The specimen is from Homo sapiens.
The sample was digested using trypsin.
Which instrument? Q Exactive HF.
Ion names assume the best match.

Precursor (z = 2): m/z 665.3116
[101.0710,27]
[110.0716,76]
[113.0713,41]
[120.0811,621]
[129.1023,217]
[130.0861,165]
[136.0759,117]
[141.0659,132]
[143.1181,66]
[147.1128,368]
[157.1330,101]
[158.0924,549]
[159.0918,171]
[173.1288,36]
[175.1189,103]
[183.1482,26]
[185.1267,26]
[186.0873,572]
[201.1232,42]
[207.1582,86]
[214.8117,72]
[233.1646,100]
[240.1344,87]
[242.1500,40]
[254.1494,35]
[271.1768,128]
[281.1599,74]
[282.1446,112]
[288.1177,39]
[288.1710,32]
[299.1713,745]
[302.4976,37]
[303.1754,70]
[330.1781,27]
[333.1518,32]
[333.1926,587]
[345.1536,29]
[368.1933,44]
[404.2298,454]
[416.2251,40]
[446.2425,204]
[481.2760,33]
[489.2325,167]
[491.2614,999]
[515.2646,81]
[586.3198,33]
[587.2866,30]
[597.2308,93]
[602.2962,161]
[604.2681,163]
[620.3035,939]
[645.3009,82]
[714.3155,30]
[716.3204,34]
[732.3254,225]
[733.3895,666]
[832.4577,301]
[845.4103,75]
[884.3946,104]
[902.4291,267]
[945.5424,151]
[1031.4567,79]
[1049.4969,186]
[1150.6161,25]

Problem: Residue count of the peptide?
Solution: Residue count: 11.

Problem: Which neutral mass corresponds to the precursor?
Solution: Using (m/z − 1.00728) × 2, the mass is 1328.609 Da.

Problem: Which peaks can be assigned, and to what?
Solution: {"Imm-F": 120.0811, "y(1)-H2O+": 129.1023, "y(1)-NH3+": 130.0861, "y(1)+": 147.1128, "internal-AL-CO": 157.1330, "a(2)+": 158.0924, "Imm-W": 159.0918, "internal-AL": 185.1267, "b(2)+": 186.0873, "a(3)+": 271.1768, "b(3)-H2O+": 281.1599, "b(3)-NH3+": 282.1446, "internal-ESA": 288.1177, "b(3)+": 299.1713, "y(2)+": 333.1926, "internal-SAW": 345.1536, "y(3)+": 404.2298, "b(4)+": 446.2425, "y(4)+": 491.2614, "b(5)+": 597.2308, "y(5)-H2O+": 602.2962, "y(5)+": 620.3035, "y(6)+": 733.3895, "y(8)+": 1031.4567}

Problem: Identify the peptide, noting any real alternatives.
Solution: NALFC[Trioxidation]LESAWK
Probability correct: 90%
Alternatives: nothing close

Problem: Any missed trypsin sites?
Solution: Missed cleavages: none.

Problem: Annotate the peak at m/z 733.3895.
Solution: m/z 733.3895 is identified as y(6)+, representing the last 6 residues (LESAWK), charge 1+.

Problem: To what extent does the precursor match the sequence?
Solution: The m/z should be 665.3108 in theory, so the error is +1.2 ppm.